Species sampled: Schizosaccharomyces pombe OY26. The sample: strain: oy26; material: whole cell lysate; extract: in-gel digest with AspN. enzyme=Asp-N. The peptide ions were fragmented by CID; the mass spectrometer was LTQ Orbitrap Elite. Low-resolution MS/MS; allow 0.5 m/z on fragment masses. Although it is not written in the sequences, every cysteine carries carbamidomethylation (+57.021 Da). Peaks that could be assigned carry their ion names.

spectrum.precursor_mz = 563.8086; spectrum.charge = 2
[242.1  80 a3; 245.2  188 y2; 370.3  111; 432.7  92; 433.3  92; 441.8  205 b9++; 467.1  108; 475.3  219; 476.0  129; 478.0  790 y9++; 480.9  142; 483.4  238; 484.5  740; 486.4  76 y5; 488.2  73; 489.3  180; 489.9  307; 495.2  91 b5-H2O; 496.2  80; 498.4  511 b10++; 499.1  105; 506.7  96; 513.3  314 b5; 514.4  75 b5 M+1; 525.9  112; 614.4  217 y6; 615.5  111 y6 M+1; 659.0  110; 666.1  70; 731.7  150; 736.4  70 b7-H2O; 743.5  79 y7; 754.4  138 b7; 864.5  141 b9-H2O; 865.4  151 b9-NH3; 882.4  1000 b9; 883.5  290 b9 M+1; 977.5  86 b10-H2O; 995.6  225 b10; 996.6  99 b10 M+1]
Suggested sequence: DGPNEKIGAIL (99%)
Modifications: none
Calculated mass: 1125.6030 Da
Mass error: -0.3 ppm
Matched intensity: 61%
From protein: Importin subunit alpha-2 (imp1, O94374)
Location: 277-287
Protein's organism: Schizosaccharomyces pombe
Neutral mass: 1125.603 Da
Order taken from the database: D1-G2, P3-N4, G8-A9